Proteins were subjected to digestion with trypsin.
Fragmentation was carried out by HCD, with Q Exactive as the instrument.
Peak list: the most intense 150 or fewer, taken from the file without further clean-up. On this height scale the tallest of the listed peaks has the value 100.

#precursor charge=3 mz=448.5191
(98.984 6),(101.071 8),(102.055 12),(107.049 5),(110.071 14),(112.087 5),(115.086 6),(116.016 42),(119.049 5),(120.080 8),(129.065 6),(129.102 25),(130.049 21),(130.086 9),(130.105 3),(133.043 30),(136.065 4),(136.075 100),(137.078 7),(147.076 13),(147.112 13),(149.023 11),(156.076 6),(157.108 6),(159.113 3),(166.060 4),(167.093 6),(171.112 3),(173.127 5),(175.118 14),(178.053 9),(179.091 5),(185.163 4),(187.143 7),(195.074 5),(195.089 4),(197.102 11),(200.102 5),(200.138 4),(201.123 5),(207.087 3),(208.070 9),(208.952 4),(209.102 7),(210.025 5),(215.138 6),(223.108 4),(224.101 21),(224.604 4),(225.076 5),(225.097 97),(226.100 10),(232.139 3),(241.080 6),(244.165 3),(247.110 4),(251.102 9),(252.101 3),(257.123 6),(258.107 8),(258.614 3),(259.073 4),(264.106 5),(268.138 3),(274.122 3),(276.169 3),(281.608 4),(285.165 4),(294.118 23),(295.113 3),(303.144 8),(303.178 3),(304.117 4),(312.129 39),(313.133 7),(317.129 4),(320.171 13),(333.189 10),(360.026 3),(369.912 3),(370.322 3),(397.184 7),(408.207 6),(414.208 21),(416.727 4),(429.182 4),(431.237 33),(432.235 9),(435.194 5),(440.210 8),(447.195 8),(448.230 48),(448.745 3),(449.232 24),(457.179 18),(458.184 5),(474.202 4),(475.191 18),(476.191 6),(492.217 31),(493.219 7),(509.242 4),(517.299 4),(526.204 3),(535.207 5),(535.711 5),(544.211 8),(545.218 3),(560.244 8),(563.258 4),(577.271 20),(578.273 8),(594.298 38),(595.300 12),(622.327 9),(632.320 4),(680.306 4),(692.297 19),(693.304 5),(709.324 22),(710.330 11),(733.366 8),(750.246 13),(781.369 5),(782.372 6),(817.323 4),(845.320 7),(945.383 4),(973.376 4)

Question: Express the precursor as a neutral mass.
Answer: Mass (neutral) 1342.535 Da, computed as (m/z − 1.00728) × 3.

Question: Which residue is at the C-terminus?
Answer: Glutamine (Q).

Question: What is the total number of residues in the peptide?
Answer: 10 amino acid residues.

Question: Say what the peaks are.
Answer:
| m/z | ion |
|---|---|
| 101.071 | Imm-Q |
| 110.071 | Imm-H |
| 112.087 | Imm-R-NH3 |
| 129.065 | y1-H2O |
| 130.049 | y1-NH3 |
| 133.043 | Imm-C(cam) |
| 136.075 | Imm-Y |
| 137.078 | Imm-Y+i |
| 147.076 | y1 |
| 197.102 | a2 |
| 207.087 | b2-H2O |
| 223.108 | int SY-CO |
| 225.097 | b2 |
| 226.100 | b2+i |
| 251.102 | int SY |
| 257.123 | y2-H2O |
| 258.107 | y2-NH3 |
| 285.165 | int RQ |
| 294.118 | b3-H2O |
| 312.129 | b3 |
| 313.133 | b3+i |
| 320.171 | int YR |
| 414.208 | y3-NH3 |
| 431.237 | y3 |
| 435.194 | int DYR |
| 447.195 | a4 |
| 448.230 | int YRQ |
| 449.232 | int YRQ+i |
| 457.179 | b4-H2O |
| 458.184 | b4-H2O+i |
| 475.191 | b4 |
| 476.191 | b4+i |
| 526.204 | b8-H2O(2+) |
| 535.207 | b8(2+) |
| 535.711 | b8(2+)+i |
| 563.258 | int DYRQ |
| 577.271 | y4-NH3 |
| 578.273 | y4-NH3+i |
| 594.298 | y4 |
| 595.300 | y4+i |
| 692.297 | y5-NH3 |
| 693.304 | y5-NH3+i |
| 709.324 | y5 |
| 710.330 | y5+i |
| 750.246 | b6 |

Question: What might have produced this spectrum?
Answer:
1. SHSYC[+57.0215]DYRQQ - 99%

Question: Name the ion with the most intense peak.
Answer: mz=136.075; ion=Imm-Y; description=the immonium ion of tyrosine

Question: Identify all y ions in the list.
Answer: y1, y3, y4 and y5.